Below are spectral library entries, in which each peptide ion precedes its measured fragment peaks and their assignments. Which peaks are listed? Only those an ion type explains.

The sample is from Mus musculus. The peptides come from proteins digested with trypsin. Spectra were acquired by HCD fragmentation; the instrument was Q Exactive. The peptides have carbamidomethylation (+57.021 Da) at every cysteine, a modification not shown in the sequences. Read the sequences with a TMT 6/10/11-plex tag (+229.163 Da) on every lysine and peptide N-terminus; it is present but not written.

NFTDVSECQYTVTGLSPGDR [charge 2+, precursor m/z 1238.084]
112.087[6%] = immonium R-NH3
158.092[8%] = y1-NH3
175.119[73%] = y1
230.170[81%] = intact tag
316.217[21%] = a1
344.212[69%] = b1
357.142[8%] = SPGD internal
427.194[13%] = y4-NH3
444.220[32%] = y4
463.285[37%] = a2
491.281[10%] = b2
531.253[10%] = y5
701.359[6%] = y7
707.356[100%] = b4
806.424[12%] = b5
893.450[7%] = b6
1022.498[10%] = b7
Reliability: firm, 99%